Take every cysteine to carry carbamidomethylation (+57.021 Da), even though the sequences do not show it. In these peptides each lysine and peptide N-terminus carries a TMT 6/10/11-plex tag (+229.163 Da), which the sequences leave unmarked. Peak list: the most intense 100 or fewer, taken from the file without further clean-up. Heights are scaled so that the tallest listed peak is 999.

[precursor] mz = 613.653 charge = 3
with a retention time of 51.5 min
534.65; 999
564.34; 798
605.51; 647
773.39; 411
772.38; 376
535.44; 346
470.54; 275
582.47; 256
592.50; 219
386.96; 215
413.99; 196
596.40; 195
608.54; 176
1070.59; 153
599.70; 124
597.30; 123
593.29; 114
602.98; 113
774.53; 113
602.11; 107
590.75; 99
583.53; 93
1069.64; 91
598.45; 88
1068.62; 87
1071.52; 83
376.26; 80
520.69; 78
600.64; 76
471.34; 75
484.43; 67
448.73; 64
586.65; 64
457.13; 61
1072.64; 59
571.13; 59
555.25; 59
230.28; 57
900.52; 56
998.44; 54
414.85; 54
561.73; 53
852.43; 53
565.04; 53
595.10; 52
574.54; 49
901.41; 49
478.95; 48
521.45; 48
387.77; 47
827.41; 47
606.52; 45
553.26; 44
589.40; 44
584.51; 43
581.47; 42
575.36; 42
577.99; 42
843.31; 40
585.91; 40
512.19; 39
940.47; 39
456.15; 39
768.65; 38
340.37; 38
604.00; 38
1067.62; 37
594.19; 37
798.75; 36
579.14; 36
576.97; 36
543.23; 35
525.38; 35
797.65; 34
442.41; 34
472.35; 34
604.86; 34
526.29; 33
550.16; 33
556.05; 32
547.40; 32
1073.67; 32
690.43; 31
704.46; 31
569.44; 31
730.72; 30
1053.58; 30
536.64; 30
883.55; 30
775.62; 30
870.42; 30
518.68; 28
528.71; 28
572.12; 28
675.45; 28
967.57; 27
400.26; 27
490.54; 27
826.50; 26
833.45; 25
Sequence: GHSPAFLQPQNGNSR - 95%
Elemental formula: C76[13C]4H124N25[15N]O24 | Share of listed intensity explained: 24% | Cleavages seen: 6 of 14 | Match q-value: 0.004 | Source protein: Cell surface hyaluronidase CEMIP2 (CEMIP2, Q9UHN6) | Position in protein: 8-22 | Protein's organism: Homo sapiens | Order taken from the database: G1-F6, N11-G12, N13-R15
Peak identities:
376.26 → y3
386.96 → y7++
413.99 → b6++
470.54 → b7++
534.65 → b8++
547.40 → y5
675.45 → y6
772.38 → y7
826.50 → b6
900.52 → y8
1067.62 → b8

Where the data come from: The material is from Homo sapiens. The peptides result from digestion with trypsin. Fragmentation: CID; instrument: Orbitrap Fusion Lumos. Fragment tolerance: 0.5 m/z.